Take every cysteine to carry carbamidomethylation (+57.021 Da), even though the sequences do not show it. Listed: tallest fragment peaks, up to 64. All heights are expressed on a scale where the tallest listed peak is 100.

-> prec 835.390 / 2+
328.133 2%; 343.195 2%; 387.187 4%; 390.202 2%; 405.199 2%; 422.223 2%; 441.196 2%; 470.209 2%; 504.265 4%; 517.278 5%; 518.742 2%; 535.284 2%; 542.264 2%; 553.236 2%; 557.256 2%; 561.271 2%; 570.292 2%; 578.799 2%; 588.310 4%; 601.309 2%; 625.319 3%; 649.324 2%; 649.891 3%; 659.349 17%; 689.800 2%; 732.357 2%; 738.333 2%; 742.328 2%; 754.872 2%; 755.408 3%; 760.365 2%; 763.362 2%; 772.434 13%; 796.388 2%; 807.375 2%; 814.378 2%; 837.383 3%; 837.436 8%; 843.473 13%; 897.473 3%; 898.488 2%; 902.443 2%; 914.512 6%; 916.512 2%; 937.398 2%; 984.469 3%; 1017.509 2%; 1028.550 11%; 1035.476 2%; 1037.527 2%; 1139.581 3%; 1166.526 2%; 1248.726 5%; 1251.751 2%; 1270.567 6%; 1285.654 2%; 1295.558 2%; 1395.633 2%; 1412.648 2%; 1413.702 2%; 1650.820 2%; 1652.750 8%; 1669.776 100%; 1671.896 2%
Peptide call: GSIGENQVEVMVEEK with a sodium ion in place of a proton (+21.982 Da); the site is not settled
Estimated confidence: about even
Observed mass: 1668.765 Da
Fragment assignments: 387.19 y3-H2O | 405.20 y3 | 504.27 y4 | 763.36 y13²⁺ | 984.47 y8 | 1035.48 b10 | 1166.53 b11 | 1395.63 y12-NH3 | 1412.65 y12 | 1669.78 precursor

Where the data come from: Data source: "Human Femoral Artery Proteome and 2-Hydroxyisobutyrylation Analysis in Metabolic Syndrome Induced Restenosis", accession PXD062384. The specimen is from Homo sapiens. Enzymatic digestion was performed using trypsin. Which instrument? timsTOF Pro. Peaks come from MaxQuant's processed lists, in which most multiply charged fragments are given as 1+.